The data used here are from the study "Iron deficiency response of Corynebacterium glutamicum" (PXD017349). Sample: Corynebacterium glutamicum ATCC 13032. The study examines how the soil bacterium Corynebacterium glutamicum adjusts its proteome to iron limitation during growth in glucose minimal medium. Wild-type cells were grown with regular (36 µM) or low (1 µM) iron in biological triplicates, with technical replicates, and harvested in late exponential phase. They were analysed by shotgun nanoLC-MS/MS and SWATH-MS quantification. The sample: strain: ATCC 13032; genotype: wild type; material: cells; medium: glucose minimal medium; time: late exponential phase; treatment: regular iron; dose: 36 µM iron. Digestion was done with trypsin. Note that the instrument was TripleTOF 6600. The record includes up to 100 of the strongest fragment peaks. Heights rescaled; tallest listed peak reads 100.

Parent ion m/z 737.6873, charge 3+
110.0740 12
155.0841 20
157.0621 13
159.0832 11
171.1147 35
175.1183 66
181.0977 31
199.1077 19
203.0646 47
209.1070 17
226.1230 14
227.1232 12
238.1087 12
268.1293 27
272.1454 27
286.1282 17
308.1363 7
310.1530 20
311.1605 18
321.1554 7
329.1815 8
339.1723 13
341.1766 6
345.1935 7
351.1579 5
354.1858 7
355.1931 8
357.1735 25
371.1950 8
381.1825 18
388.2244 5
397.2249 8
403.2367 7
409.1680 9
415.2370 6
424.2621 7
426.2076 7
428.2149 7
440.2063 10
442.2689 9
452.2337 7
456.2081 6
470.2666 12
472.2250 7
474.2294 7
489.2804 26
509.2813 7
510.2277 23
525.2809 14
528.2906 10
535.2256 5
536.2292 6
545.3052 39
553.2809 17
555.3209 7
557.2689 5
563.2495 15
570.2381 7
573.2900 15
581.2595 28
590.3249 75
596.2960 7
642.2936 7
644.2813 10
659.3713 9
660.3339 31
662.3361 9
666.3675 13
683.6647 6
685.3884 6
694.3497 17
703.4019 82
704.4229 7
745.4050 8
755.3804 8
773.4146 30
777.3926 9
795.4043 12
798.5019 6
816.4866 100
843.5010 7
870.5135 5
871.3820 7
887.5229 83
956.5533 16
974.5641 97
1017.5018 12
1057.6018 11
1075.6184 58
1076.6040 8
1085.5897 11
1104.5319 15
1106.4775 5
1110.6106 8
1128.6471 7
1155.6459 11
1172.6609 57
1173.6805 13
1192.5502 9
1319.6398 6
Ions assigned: 175.1183 (y1); 403.2367 (y3); 545.3052 (y5); 660.3339 (y6); 773.4146 (y7); 1017.5018 (y9); 1104.5319 (y10); 310.1530 (b3); 381.1825 (b4); 510.2277 (b5); 581.2595 (b6); 694.3497 (b7); 795.4043 (b8); 155.0841 (b2-H2O); 563.2495 (b6-H2O); 777.3926 (b8-H2O); 371.1950 (IDAA internal); 110.0740 (H immonium)
Proposed peptide: TAHAEAITPGASSEDIDAAIDR
Reliability: 99%
Runners-up: none
PTMs: none
Mass error: -2.3 ppm
Share of listed intensity explained: 22%
Cleavages seen: 13 of 21
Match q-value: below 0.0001
Species: Corynebacterium glutamicum
Measured neutral mass: 2210.040 Da
Order taken from the database: T1-H3, P9-S12, E14-D15, I20-D21
Probable co-eluting peptide: SDTPTSALITTVNR, 2+, precursor 738.39. Ions: 203.0646 (b2); 489.2804 (y4); 590.3249 (y5); 974.5641 (y9); 1075.6184 (y10); 1172.6609 (y11)